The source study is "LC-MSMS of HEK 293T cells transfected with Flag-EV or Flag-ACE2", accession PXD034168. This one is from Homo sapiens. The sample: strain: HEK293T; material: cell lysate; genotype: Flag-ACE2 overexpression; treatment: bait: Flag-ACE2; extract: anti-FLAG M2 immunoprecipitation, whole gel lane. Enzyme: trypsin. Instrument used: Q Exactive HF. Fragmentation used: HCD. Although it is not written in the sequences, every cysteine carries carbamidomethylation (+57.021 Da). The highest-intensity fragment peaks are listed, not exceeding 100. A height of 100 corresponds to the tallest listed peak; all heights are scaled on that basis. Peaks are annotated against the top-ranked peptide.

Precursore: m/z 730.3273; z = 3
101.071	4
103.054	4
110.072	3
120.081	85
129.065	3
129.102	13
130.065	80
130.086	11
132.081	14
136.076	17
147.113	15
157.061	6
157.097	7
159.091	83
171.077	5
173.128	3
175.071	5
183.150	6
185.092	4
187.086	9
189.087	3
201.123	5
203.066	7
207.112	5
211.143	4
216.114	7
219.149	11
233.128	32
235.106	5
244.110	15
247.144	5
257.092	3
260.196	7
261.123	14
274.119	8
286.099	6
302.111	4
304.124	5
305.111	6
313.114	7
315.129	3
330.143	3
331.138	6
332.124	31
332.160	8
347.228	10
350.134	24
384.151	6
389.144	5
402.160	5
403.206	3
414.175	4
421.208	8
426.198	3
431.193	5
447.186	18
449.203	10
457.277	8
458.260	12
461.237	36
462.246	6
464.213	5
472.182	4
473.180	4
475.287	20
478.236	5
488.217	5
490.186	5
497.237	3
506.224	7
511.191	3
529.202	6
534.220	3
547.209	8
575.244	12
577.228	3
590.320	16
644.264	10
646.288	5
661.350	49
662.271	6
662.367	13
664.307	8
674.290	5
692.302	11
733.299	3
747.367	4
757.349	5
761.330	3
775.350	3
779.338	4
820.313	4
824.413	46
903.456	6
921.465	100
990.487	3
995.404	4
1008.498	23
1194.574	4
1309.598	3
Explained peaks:
* 147.11 = y1 +K
* 260.20 = y2 +I
* 347.23 = y3 +S
* 475.29 = y4 +Q
* 661.35 = y6 +AD
* 824.41 = y7 +Y
* 921.47 = y8 +P
* 461.24 = y8^2
* 1008.50 = y9 +S
* 1194.57 = y10 +W
* 1309.60 = y11 +D
* 203.07 = b2 +N[+0.9840]S
* 350.13 = b3 +F
* 449.20 = b4 +V
* 506.22 = b5 +G
* 692.30 = b6 +W
* 779.34 = b7 +S
* 995.40 = b9 +TD
* 129.10 = y1-H2O
* 130.09 = y1-NH3
* 457.28 = y4-H2O
* 458.26 = y4-NH3
* 903.46 = y8-H2O
* 990.49 = y9-H2O
* 332.12 = b3-H2O
* 431.19 = b4-H2O
* 488.22 = b5-H2O
* 674.29 = b6-H2O
* 761.33 = b7-H2O
* 175.07 = a2
* 421.21 = a4
* 664.31 = a6
* 157.10 = int(VG)
* 171.08 = int(ST-H2O)
* 173.13 = int(SI-CO)
* 185.09 = int(SP)
* 189.09 = int(ST)
* 201.12 = int(SI)
* 207.11 = int(SF-CO)
* 216.11 = int(GW-CO)
* 219.15 = int(FV-CO)
* 233.13 = int(PY-CO)
* 235.11 = int(SF)
* 244.11 = int(GW)
* 247.14 = int(FV)
* 261.12 = int(PY)
* 274.12 = int(WS)
* 302.11 = int(DW)
* 315.13 = int(ADQ)
* 331.14 = int(GWS)
* 332.16 = int(PYA)
* 389.14 = int(DWS)
* 402.16 = int(ADQS)
* 447.19 = int(PYAD)
* 575.24 = int(PYADQ)
* 101.07 = Q immonium
* 120.08 = F immonium
* 136.08 = Y immonium
* 159.09 = W immonium
Leading candidate: N[+0.9840]SFVGWSTDWSPYADQSIK [98%]
PTMs: deamidation on N1
Precursor mass error: -6.8 ppm
Explained intensity: 75%
Bonds covered: 16 of 18
Protein match: Angiotensin-converting enzyme 2 (ACE2, Q9BYF1)
Location: 601-619
Organism: Homo sapiens
Measured neutral mass: 2187.960 Da
Residues the ladder does not order: N1-S2, A14-D15